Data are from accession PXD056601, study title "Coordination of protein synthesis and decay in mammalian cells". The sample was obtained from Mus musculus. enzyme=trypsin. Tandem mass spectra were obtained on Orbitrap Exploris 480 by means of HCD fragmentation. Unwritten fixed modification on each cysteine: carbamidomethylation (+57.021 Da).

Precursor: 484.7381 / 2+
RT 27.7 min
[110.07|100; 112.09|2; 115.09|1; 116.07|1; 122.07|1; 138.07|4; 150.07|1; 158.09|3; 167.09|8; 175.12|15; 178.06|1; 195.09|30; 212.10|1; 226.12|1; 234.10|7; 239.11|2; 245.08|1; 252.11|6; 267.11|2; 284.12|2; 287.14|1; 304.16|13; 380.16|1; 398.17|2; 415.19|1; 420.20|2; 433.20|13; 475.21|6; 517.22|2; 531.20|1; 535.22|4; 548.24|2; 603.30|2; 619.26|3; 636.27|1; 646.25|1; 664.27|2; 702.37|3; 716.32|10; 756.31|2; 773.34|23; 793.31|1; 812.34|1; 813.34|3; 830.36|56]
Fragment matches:
mz,ion
175.12,y1+ +R
603.30,y4+ +HQY
702.37,y5+ +V
267.11,b2+ +HE
158.09,y1-NH3+
239.11,a2+
110.07,immonium H
112.09,immonium R-NH3
Suggested sequence: HEVHQYR
ID confidence: high
Calculated monoisotopic mass: 967.4624 Da
Error: -0.8 ppm
Bonds covered: 3 of 6
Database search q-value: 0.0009
Protein's organism: Mus musculus
Precursor neutral mass: 967.462 Da
Order not shown by the fragments: H1-E2, H4-Y6
Likely also present: HGGPADEER [z=2] - b2+ 195.09, b3+ 252.11, y2+ 304.16, b5+ 420.20, y3+ 433.20, b6+ 535.22, b7+ 664.27, y6+ 716.32, y7+ 773.34, b8+ 793.31, y8+ 830.36